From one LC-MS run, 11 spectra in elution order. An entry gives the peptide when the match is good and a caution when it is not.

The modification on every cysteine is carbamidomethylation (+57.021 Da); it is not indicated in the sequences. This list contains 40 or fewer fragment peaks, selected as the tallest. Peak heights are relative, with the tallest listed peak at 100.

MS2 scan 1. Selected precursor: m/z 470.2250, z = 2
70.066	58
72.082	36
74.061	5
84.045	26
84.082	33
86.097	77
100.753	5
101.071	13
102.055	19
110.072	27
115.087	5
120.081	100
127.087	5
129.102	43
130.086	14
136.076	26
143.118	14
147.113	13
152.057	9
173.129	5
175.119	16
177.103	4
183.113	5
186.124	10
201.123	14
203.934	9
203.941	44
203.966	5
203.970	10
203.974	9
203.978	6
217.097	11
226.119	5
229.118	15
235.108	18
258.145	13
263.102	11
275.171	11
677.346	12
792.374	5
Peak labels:
84.045: Imm-Q-17
84.082: Imm-K-17
86.097: Imm-L/I
101.071: Imm-Q
120.081: Imm-F
129.102: y1-18
130.086: y1-17
147.113: y1
235.108: a2
258.145: y2-17
263.102: b2
275.171: y2
677.346: y6
792.374: y7
Best candidate: FDSSLDQK
Estimated confidence: 65%

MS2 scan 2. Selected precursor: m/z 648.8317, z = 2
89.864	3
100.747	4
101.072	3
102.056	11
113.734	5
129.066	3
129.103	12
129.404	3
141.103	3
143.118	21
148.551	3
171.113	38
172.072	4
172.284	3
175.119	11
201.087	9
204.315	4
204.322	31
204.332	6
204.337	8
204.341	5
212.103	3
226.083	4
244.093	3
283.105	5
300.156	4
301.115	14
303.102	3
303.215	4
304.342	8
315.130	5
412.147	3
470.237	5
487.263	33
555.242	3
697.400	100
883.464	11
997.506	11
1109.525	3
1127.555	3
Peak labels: none made
Best candidate: unidentified

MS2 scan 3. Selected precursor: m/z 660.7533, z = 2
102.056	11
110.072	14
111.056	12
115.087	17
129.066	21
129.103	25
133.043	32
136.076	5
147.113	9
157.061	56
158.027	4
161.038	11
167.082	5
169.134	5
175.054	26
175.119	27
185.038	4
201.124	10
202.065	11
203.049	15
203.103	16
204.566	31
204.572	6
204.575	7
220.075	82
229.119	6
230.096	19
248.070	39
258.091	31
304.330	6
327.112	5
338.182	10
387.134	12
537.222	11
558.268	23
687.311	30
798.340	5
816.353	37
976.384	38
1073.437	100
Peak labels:
102.056: Imm-E
133.043: a1
136.076: Imm-Y
175.119: y1
220.075: a2
230.096: internal PC-28
248.070: b2
258.091: internal PC
327.112: b3-18
338.182: y2
387.134: internal PCE
537.222: y8^2
558.268: y4
687.311: y5
798.340: y6-18
816.353: y6
976.384: y7
1073.437: y8
Best candidate: CSPCEEGYYR
Estimated confidence: 99%
Mods: only the fixed ones; Formula: C54H77N15O20S2; Monoisotopic mass: 1319.4911 Da; Cleavages seen: 7 of 9; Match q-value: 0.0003

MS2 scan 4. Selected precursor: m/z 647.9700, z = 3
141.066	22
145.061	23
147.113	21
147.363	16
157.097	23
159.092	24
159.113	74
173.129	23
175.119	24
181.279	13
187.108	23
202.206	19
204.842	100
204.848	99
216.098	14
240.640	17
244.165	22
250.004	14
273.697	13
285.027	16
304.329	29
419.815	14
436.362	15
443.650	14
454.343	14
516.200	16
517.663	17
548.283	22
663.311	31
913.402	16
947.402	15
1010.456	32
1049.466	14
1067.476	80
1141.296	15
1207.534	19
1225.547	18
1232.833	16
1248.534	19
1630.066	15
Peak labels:
145.061: b2
147.113: y1
216.098: internal GTG
548.283: y4
663.311: y5
913.402: y7
1010.456: y8
1049.466: y9-18
1067.476: y9
1207.534: y11-18
1225.547: y11
Best candidate: GSGNTISVGTGPSYDHTYK via the M+1 peak
Estimated confidence: 75%
Next best: GSGN(+0.98)TISVGTGPSYDHTYK, 15%
Deamidation and a 13C precursor both add about 1 Da.

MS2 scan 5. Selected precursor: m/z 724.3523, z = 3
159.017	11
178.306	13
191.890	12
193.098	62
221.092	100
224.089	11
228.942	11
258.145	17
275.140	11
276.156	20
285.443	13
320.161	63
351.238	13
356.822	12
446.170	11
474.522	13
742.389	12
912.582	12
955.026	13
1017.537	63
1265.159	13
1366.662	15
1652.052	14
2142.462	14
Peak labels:
193.098: a2
221.092: b2
258.145: y2-18
276.156: y2
320.161: b3
742.389: internal PYLRPD
1017.537: y8
1366.662: y11
Best candidate: GYVVQGSNGEYPYLRPDEK
Estimated confidence: 90%
Mods: none; Formula: C97H143N25O32; Monoisotopic mass: 2170.0331 Da; Cleavages seen: 5 of 18; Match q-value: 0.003; Specificity: one end was not made by the enzyme

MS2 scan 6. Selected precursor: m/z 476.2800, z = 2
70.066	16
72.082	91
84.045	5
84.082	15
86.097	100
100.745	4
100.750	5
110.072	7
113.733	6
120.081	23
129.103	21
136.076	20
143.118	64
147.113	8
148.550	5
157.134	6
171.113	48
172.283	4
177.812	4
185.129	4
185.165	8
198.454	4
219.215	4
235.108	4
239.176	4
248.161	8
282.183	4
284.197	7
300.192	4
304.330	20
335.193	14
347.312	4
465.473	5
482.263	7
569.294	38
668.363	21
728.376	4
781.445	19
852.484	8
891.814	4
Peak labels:
72.082: Imm-V
84.082: Imm-K-17
86.097: Imm-L/I
120.081: Imm-F
129.103: y1-18
143.118: a2
147.113: y1
157.134: internal AL-28
171.113: b2
185.129: internal AL
235.108: internal SF
248.161: y2
282.183: internal LVS-18
284.197: b3
300.192: internal LVS
335.193: y3
482.263: y4
569.294: y5
668.363: y6
781.445: y7
852.484: y8
Best candidate: VALVSFSTK
Estimated confidence: 75%

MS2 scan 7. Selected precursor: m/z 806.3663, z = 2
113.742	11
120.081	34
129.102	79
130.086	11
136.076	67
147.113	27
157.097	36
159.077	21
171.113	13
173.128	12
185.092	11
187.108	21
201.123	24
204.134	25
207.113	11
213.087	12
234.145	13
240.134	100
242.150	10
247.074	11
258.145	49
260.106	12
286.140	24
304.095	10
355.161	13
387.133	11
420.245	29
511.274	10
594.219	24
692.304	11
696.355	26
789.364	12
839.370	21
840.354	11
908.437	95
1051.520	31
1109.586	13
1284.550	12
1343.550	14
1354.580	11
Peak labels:
120.081: Imm-F
129.102: y1-18
130.086: y1-17
147.113: y1
159.077: b2
171.113: internal VA
185.092: internal PD-28
187.108: internal SV
213.087: internal PD
234.145: y2
240.134: b3-18
247.074: internal DM
258.145: b3
286.140: internal VAD
420.245: y4
696.355: y6
908.437: y8
1354.580: y12
Best candidate: ASVADMEPDFESVSK
Estimated confidence: 99%
Mods: none; Formula: C68H106N16O27S; Monoisotopic mass: 1610.7134 Da; Cleavages seen: 7 of 14; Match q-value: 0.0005; Specificity: one end was not made by the enzyme

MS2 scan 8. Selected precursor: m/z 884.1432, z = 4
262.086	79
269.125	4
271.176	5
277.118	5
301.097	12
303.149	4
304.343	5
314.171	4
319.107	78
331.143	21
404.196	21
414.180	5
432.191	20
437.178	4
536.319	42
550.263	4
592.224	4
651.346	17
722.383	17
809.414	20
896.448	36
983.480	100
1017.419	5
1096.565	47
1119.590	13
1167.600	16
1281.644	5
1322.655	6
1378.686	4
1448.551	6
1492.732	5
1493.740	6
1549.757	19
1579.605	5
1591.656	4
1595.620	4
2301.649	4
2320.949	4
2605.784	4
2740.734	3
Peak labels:
262.086: b2
269.125: internal GPN
271.176: y2-17
301.097: b3-18
319.107: b3
331.143: internal CGL
404.196: a4
414.180: b4-18
432.191: b4
536.319: y4
592.224: b5
651.346: y5
722.383: y6
809.414: y7
896.448: y8
983.480: y9
1096.565: y10
1167.600: y11
1281.644: y12
1492.732: y14
1493.740: y14 M+1
1549.757: y15
Best candidate: TCGLCGTYNHNSNDDFKGPNNALSSSADTFLR
Estimated confidence: 40%

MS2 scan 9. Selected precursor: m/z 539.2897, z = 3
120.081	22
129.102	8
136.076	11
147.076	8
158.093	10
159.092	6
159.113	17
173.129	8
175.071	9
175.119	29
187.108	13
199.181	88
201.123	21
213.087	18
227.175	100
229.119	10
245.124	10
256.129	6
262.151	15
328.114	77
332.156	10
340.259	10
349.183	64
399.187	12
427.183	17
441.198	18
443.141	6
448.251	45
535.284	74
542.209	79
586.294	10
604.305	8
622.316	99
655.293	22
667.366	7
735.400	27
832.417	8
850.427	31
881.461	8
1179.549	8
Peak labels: none made
Best candidate: no reliable match

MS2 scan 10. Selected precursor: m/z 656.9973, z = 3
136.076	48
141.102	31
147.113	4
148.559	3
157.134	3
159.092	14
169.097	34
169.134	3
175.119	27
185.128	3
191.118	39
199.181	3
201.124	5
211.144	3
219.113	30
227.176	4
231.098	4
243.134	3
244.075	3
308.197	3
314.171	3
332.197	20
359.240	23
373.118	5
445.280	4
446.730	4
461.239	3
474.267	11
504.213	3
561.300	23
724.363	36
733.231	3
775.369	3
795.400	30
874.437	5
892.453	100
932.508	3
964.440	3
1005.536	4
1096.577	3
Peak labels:
136.076: Imm-Y
141.102: internal PA-28
157.134: internal AI-28
169.097: internal PA
175.119: y1
185.128: internal AI
191.118: a2
199.181: internal LL-28
211.144: internal LP
219.113: b2
227.176: internal LL
231.098: internal TE
243.134: internal LE
332.197: b3
359.240: y3
445.280: b4
446.730: y8^2
474.267: y4
504.213: internal LECT
561.300: y5
724.363: y6
795.400: y7
874.437: y8-18
892.453: y8
964.440: b8
1005.536: y9
Best candidate: AFLLECTELPAYSDAIR
Estimated confidence: 75%

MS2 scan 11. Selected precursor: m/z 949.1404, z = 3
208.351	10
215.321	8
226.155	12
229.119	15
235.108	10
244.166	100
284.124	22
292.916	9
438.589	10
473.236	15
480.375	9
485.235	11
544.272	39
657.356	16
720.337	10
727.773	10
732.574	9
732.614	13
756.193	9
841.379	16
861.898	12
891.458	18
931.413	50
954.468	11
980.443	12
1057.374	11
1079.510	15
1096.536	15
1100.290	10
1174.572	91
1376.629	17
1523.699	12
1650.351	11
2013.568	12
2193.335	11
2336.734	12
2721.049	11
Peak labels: none made
Best candidate: unidentified

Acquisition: Digestion enzyme: trypsin. The instrument used was Q Exactive.